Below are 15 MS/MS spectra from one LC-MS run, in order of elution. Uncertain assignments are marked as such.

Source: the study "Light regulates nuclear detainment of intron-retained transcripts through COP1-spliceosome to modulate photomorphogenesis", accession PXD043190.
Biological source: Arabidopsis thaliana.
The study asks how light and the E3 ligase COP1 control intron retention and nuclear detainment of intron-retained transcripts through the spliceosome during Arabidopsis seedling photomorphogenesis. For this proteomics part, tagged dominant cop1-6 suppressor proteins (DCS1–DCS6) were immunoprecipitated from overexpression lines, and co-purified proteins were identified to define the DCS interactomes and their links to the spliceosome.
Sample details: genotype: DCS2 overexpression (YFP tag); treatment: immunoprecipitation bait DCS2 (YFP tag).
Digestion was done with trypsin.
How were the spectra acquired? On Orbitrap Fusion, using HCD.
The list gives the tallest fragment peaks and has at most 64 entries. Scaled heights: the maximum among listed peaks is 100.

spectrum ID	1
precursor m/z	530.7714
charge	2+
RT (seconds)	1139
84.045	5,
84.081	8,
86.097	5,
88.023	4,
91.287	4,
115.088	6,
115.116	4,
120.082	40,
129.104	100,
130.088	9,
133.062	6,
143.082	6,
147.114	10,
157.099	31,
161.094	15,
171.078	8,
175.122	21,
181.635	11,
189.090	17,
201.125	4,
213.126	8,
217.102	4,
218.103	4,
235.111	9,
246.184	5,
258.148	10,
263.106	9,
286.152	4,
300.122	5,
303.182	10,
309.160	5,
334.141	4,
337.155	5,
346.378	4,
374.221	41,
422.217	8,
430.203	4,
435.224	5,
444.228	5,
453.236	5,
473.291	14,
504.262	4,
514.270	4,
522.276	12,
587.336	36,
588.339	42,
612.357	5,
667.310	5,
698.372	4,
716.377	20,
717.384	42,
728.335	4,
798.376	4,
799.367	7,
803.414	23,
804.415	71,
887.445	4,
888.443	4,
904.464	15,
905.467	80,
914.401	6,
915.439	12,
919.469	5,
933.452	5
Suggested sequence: GVTSENVAQR, almost certain, 99%
Assigned peaks: 129.10 -> a_2 | 374.22 -> y_3 | 587.34 -> y_5 | 157.10 -> b_2 | 803.41 -> y_7 | 175.12 -> y_1 | 716.38 -> y_6 | 904.46 -> y_8 | 473.29 -> y_4 | 258.15 -> b_3 | 303.18 -> y_2 | 84.05 -> immonium E-H2O | 444.23 -> y_8-NH3++ | 888.44 -> y_8-NH3 isotope | 430.20 -> int(SENV) | 887.45 -> y_8-NH3 | 286.15 -> y_2-NH3 | 698.37 -> y_6-H2O

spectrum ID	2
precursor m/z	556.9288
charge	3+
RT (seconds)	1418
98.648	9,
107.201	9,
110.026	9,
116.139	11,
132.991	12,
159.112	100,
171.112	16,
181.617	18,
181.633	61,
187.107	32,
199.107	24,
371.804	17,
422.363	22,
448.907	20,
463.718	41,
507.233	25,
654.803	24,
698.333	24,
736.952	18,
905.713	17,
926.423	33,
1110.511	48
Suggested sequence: SVSSPTPSPMHNTNGR, highly likely, 90%
Assigned peaks: 159.11 -> a_2 | 1110.51 -> y_10 | 463.72 -> y_8++ | 926.42 -> y_8 | 187.11 -> b_2 | 507.23 -> y_9++ | 698.33 -> y_6 | 654.80 -> y_12++ | 199.11 -> int(PT) | 171.11 -> int(PT-CO)

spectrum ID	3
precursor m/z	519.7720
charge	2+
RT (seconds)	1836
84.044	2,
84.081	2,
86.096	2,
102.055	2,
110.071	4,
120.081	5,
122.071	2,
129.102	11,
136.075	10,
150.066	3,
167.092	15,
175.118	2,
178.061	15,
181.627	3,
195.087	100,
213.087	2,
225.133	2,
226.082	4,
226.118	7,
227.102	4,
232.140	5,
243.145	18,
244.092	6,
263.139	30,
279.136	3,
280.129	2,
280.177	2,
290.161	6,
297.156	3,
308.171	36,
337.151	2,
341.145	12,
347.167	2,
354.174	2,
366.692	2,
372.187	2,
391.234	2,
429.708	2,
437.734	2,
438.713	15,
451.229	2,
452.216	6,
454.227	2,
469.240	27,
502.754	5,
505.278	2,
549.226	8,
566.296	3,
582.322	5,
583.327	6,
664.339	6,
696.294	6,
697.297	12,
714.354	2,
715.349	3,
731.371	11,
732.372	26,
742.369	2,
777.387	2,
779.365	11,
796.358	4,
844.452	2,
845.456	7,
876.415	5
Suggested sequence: GHLPENKPF, highly likely, 95%
Assigned peaks: 195.09 -> b_2 | 308.17 -> b_3 | 263.14 -> y_2 | 469.24 -> int(PENK) | 243.15 -> int(NK) | 167.09 -> a_2 | 341.15 -> int(PEN) | 731.37 -> y_6 | 244.09 -> int(EN) | 290.16 -> b_3-H2O | 120.08 -> immonium F | 227.10 -> int(PE) | 110.07 -> immonium H | 226.08 -> int(EN-H2O) | 566.30 -> int(PENKP) | 84.08 -> immonium K-NH3 | 280.18 -> a_3 | 391.23 -> y_3 | 372.19 -> int(ENK) | 86.10 -> immonium L/I | 505.28 -> y_4 | 454.23 -> int(LPEN) | 102.06 -> immonium E | 354.17 -> int(ENK-H2O) | 84.04 -> immonium E-H2O | 844.45 -> y_7

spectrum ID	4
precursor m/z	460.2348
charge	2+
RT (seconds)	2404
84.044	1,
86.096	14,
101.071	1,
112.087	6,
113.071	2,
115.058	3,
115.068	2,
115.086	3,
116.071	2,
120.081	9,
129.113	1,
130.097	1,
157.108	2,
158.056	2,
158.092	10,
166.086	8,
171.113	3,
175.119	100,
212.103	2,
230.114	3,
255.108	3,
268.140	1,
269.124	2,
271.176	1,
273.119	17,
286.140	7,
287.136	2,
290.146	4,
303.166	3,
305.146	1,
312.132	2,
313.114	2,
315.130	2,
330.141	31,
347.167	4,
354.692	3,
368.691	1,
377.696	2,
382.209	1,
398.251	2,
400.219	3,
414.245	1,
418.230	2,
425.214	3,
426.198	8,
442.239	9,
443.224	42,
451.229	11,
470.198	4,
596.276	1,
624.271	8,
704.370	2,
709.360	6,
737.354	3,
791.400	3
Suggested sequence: QSDRPGIF, about even, 60% / another sequence or form, about even, 40%
Assigned peaks: 86.10 -> immonium L/I | 451.23 -> prec-H2O++ | 120.08 -> immonium F | 166.09 -> y_1 | 624.27 -> b_6-NH3 | 112.09 -> immonium R-NH3 | 470.20 -> b_4-NH3 | 737.35 -> b_7-NH3 | 791.40 -> y_7 | 313.11 -> b_3-H2O | 704.37 -> y_6 | 377.70 -> b_7++ | 129.11 -> immonium R | 84.04 -> immonium Q-NH3 | 101.07 -> a_1 | 368.69 -> b_7-H2O++

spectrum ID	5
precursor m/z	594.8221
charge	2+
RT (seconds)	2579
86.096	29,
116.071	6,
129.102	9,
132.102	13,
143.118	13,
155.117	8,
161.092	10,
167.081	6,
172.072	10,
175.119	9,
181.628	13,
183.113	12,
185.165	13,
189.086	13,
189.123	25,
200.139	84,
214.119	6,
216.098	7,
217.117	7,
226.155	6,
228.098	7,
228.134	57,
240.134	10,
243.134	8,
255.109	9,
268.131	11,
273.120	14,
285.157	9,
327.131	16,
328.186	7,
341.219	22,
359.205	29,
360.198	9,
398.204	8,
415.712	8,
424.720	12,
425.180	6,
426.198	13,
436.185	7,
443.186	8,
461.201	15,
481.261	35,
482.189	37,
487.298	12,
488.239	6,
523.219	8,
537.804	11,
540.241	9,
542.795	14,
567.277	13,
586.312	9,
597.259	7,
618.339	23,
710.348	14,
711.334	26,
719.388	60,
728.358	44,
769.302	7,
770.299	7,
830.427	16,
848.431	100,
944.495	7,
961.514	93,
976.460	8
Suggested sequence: NLLETMKPSR, almost certain, 99%
Assigned peaks: 848.43 -> y_7 | 961.51 -> y_8 | 200.14 -> a_2 | 719.39 -> y_6 | 228.13 -> b_2 | 481.26 -> y_8++ | 86.10 -> immonium L/I | 359.21 -> y_3 | 618.34 -> y_5 | 341.22 -> b_3 | 830.43 -> y_7-H2O | 424.72 -> y_7++ | 487.30 -> y_4 | 537.80 -> y_9++ | 360.20 -> y_6++ | 586.31 -> prec-NH3++ | 175.12 -> y_1 | 243.13 -> int(LE) | 415.71 -> y_7-H2O++ | 944.50 -> y_8-NH3 | 226.16 -> int(KP)

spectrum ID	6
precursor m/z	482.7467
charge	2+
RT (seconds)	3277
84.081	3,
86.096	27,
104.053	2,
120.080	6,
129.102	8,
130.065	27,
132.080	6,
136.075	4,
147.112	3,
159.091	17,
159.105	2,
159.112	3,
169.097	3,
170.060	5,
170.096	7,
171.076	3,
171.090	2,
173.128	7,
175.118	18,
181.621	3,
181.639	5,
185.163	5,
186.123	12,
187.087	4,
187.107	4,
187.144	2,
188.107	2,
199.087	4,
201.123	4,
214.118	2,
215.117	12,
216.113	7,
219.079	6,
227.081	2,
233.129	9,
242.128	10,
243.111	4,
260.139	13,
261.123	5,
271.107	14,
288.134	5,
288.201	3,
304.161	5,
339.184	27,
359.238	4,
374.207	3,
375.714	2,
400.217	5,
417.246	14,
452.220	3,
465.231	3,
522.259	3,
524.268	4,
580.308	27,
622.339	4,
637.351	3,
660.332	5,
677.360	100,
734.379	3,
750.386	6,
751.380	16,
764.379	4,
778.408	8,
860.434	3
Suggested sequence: WTPYLER, almost certain, 99%
Assigned peaks: 677.36 -> y_5 | 86.10 -> immonium L/I | 339.18 -> y_5++ | 580.31 -> y_4 | 175.12 -> y_1 | 159.09 -> immonium W | 417.25 -> y_3 | 260.14 -> a_2 | 233.13 -> int(PY-CO) | 778.41 -> y_6 | 288.13 -> b_2 | 261.12 -> int(PY) | 660.33 -> y_5-NH3 | 304.16 -> y_2 | 400.22 -> y_3-NH3 | 136.08 -> immonium Y | 374.21 -> int(PYL)

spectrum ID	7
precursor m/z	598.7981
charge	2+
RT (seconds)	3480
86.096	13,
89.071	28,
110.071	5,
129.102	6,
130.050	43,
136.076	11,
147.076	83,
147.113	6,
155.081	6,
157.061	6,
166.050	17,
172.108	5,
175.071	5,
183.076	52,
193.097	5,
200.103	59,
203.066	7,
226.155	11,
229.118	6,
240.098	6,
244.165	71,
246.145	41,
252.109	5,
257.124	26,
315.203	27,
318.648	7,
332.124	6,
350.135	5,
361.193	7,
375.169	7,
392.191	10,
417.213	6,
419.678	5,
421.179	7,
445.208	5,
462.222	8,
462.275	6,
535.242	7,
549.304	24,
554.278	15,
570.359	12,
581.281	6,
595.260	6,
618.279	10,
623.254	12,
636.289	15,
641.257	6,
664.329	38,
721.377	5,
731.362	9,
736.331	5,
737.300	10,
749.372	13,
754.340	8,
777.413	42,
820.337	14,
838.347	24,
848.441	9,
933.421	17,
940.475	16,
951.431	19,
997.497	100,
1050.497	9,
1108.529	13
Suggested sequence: AQGYIDSFAPK, almost certain, 99%
Assigned peaks: 997.50 -> y_9 | 244.17 -> y_2 | 200.10 -> b_2 | 183.08 -> b_2-NH3 | 777.41 -> y_7 | 664.33 -> y_6 | 315.20 -> y_3 | 257.12 -> b_3 | 549.30 -> y_5 | 940.48 -> y_8 | 554.28 -> y_10-H2O++ | 1108.53 -> y_10-NH3 | 86.10 -> immonium L/I | 226.16 -> y_2-H2O | 136.08 -> immonium Y | 1050.50 -> b_10 | 203.07 -> int(DS) | 229.12 -> int(ID) | 147.11 -> y_1 | 240.10 -> b_3-NH3 | 332.12 -> int(DSF-H2O) | 462.28 -> y_4 | 129.10 -> y_1-H2O | 175.07 -> int(DS-CO) | 350.14 -> int(DSF) | 172.11 -> a_2

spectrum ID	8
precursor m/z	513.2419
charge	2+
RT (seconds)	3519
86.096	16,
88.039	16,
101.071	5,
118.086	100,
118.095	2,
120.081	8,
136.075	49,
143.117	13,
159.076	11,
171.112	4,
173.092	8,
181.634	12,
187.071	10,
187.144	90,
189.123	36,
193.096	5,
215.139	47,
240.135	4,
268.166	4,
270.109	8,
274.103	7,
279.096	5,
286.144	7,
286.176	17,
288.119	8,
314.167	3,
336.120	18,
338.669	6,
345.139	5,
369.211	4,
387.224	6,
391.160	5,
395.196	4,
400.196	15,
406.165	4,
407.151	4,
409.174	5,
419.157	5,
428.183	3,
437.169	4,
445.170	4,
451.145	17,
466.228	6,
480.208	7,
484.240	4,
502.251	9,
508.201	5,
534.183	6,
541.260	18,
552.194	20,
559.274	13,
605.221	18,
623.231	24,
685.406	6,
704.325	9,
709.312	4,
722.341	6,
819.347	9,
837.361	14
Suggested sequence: TLATDGYDAV, almost certain, 99%
Assigned peaks: 118.09 -> y_1 | 187.14 -> a_2 | 136.08 -> immonium Y | 215.14 -> b_2 | 189.12 -> y_2 | 541.26 -> b_6-H2O | 336.12 -> int(DGY) | 286.18 -> b_3 | 451.15 -> int(DGYD) | 86.10 -> immonium L/I | 88.04 -> immonium D | 837.36 -> b_8 | 559.27 -> b_6 | 159.08 -> int(DA-CO) | 187.07 -> int(DA) | 502.25 -> b_5 | 704.33 -> b_7-H2O | 819.35 -> b_8-H2O | 173.09 -> int(AT) | 288.12 -> int(ATD) | 270.11 -> int(ATD-H2O) | 274.10 -> int(TDG) | 387.22 -> b_4 | 722.34 -> b_7 | 345.14 -> int(ATDG) | 279.10 -> int(YD) | 484.24 -> b_5-H2O | 268.17 -> b_3-H2O | 369.21 -> b_4-H2O | 437.17 -> int(TDGY) | 171.11 -> y_2-H2O

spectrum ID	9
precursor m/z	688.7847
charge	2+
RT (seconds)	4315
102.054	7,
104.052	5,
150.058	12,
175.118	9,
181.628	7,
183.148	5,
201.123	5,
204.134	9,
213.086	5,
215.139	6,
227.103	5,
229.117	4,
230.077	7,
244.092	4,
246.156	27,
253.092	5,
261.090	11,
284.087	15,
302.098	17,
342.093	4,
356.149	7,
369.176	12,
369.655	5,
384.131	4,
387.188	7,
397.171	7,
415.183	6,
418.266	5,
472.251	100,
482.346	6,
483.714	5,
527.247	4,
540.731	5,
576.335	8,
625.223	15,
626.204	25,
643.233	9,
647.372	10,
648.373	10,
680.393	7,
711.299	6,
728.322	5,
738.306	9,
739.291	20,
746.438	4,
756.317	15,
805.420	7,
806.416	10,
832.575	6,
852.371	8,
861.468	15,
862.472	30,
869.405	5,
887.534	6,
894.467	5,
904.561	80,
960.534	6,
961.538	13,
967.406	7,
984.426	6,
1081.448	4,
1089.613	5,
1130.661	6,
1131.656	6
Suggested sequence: QMMHDIIDNEM, almost certain, 99%
Assigned peaks: 626.20 -> b_5-NH3 | 739.29 -> b_6-NH3 | 625.22 -> b_5-H2O | 756.32 -> b_6 | 150.06 -> y_1 | 261.09 -> y_2-H2O | 738.31 -> b_6-H2O | 643.23 -> b_5 | 852.37 -> b_7-NH3 | 102.05 -> immonium E | 967.41 -> b_8-NH3 | 984.43 -> b_8 | 869.41 -> b_7 | 540.73 -> b_9-H2O++ | 483.71 -> b_8-H2O++ | 104.05 -> immonium M | 728.32 -> a_6 | 369.66 -> b_6-H2O++ | 1081.45 -> b_9-NH3 | 384.13 -> int(MHD)

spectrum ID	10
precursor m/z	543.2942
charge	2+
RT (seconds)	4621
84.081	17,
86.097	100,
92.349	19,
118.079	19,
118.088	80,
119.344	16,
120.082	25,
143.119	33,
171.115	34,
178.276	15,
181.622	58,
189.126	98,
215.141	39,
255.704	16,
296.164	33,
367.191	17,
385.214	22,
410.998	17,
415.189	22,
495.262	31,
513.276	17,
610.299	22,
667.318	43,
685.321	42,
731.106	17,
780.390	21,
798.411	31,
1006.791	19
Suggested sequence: EIAAQDGIVAV, almost certain, 99%
Assigned peaks: 86.10 -> immonium L/I | 189.13 -> y_2 | 118.09 -> y_1 | 667.32 -> b_7-H2O | 685.32 -> b_7 | 215.14 -> a_2 | 171.12 -> y_2-H2O | 296.16 -> b_3-H2O | 798.41 -> b_8 | 495.26 -> b_5-H2O | 385.21 -> b_4 | 513.28 -> b_5

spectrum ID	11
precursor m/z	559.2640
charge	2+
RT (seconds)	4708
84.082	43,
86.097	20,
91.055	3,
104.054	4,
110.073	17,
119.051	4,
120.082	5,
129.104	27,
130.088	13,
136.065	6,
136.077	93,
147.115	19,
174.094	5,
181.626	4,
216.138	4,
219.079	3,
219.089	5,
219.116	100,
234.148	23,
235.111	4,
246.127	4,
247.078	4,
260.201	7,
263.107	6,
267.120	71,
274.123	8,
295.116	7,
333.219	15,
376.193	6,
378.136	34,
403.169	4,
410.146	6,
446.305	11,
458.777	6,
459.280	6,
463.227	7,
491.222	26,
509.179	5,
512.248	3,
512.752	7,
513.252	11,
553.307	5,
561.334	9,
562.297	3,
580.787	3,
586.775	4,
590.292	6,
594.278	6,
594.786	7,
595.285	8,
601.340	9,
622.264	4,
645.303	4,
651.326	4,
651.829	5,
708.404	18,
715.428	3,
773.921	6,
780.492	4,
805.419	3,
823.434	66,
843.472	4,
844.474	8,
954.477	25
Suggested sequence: YMDFDLVSK, almost certain, 99%
Assigned peaks: 136.08 -> immonium Y | 267.12 -> a_2 | 823.43 -> y_7 | 84.08 -> immonium K-NH3 | 378.14 -> int(DFD) | 129.10 -> y_1-H2O | 491.22 -> int(DFDL) | 954.48 -> y_8 | 234.15 -> y_2 | 86.10 -> immonium L/I | 147.12 -> y_1 | 708.40 -> y_6 | 333.22 -> y_3 | 130.09 -> y_1-NH3 | 446.31 -> y_4 | 561.33 -> y_5 | 295.12 -> b_2 | 263.11 -> int(DF) | 410.15 -> b_3 | 376.19 -> int(FDL) | 120.08 -> immonium F | 509.18 -> int(MDFD) | 216.14 -> y_2-H2O | 104.05 -> immonium M | 235.11 -> int(DF-CO) | 247.08 -> int(MD) | 805.42 -> y_7-H2O

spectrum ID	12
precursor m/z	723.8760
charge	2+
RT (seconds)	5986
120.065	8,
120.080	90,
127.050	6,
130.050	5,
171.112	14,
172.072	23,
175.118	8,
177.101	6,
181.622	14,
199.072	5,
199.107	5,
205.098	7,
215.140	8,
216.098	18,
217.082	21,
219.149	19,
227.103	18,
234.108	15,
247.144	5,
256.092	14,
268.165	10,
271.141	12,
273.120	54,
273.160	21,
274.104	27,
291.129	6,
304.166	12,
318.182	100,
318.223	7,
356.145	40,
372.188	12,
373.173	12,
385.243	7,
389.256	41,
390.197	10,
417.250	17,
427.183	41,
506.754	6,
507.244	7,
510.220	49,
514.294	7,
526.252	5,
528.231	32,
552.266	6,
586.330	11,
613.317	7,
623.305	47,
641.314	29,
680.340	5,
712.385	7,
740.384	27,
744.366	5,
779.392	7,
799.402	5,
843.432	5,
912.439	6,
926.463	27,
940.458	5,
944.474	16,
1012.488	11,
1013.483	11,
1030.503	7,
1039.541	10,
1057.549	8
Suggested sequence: IGFVPEEATIVGNT, almost certain, 99%
Assigned peaks: 318.18 -> b_3 | 120.08 -> immonium F | 273.12 -> y_3-H2O | 389.26 -> a_4 | 427.18 -> int(PEEA) | 356.15 -> int(PEE) | 528.23 -> int(PEEAT) | 641.31 -> int(PEEATI) | 926.46 -> b_9-H2O | 274.10 -> y_3-NH3 | 172.07 -> int(GN) | 217.08 -> y_2-NH3 | 219.15 -> int(FV-CO) | 227.10 -> int(PE) | 216.10 -> y_2-H2O | 417.25 -> b_4 | 944.47 -> b_9 | 234.11 -> y_2 | 171.11 -> b_2 | 373.17 -> y_4-NH3 | 372.19 -> y_4-H2O | 304.17 -> int(GFV) | 271.14 -> int(VGN) | 1013.48 -> y_10-NH3 | 1012.49 -> y_10-H2O | 390.20 -> y_4 | 1039.54 -> b_10-H2O | 120.07 -> y_1 | 215.14 -> int(TI) | 1057.55 -> b_10 | 1030.50 -> y_10 | 205.10 -> int(GF) | 385.24 -> int(ATIV) | 291.13 -> y_3 | 177.10 -> int(GF-CO) | 843.43 -> b_8 | 247.14 -> int(FV) | 199.11 -> int(PE-CO)

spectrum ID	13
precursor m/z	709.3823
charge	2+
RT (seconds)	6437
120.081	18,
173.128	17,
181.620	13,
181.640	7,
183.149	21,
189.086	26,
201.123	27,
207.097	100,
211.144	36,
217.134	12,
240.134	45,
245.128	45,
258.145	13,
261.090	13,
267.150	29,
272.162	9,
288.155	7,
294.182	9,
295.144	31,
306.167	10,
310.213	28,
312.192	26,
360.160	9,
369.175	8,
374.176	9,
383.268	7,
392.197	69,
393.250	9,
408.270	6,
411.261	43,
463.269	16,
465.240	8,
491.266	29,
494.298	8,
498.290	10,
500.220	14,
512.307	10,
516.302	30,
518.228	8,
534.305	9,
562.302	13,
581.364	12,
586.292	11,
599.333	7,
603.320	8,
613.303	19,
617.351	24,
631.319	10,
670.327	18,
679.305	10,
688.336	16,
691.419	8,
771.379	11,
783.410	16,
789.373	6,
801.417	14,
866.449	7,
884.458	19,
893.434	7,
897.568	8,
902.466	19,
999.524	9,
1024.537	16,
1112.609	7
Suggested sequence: GTVMELGITPIVTS, almost certain, 99%
Assigned peaks: 207.10 -> y_2 | 240.13 -> b_3-H2O | 411.26 -> int(TPIV) | 516.30 -> y_5 | 310.21 -> int(PIV) | 312.19 -> int(ITP) | 189.09 -> y_2-H2O | 617.35 -> y_6 | 902.47 -> b_9 | 613.30 -> b_6-H2O | 884.46 -> b_9-H2O | 670.33 -> b_7-H2O | 783.41 -> b_8-H2O | 688.34 -> b_7 | 801.42 -> b_8 | 500.22 -> b_5-H2O | 258.15 -> b_3 | 631.32 -> b_6 | 498.29 -> y_5-H2O | 306.17 -> y_3 | 360.16 -> int(VME) | 272.16 -> int(GIT) | 999.52 -> b_10 | 294.18 -> int(ITP-H2O) | 374.18 -> int(MEL) | 518.23 -> b_5 | 603.32 -> a_6 | 1112.61 -> b_11 | 599.33 -> y_6-H2O | 288.16 -> y_3-H2O

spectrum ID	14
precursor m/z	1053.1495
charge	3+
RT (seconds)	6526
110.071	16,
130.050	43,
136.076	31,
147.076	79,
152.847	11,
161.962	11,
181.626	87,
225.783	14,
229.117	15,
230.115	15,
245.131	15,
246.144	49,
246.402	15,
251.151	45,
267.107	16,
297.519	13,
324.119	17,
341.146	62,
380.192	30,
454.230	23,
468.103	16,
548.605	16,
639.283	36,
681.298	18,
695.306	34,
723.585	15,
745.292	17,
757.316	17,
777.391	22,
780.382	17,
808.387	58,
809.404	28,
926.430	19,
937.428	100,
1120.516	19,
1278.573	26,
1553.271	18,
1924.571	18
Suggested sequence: IHEEEGIEPDQLMGDVLYYGDNHSAVVQ, highly likely, 90%
Assigned peaks: 937.43 -> b_8 | 147.08 -> y_1 | 341.15 -> int(PDQ) | 808.39 -> b_7 | 246.14 -> y_2 | 251.15 -> b_2 | 130.05 -> y_1-NH3 | 639.28 -> b_11++ | 695.31 -> b_6 | 136.08 -> immonium Y | 380.19 -> b_3 | 454.23 -> int(PDQL) | 926.43 -> y_9 | 780.38 -> a_7 | 110.07 -> immonium H | 267.11 -> int(HE) | 245.13 -> int(LM) | 229.12 -> y_2-NH3

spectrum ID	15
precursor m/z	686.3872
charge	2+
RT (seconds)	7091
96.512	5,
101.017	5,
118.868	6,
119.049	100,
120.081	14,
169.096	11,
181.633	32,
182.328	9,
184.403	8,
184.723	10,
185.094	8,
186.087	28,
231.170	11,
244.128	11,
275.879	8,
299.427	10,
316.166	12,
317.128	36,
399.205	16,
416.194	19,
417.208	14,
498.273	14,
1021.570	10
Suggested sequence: ANMVLPVPAFTVL, highly likely, 85% / another sequence or form, less likely, 15%
Assigned peaks: 317.13 -> b_3 | 186.09 -> b_2 | 416.19 -> b_4 | 120.08 -> immonium F | 316.17 -> int(PAF) | 231.17 -> y_2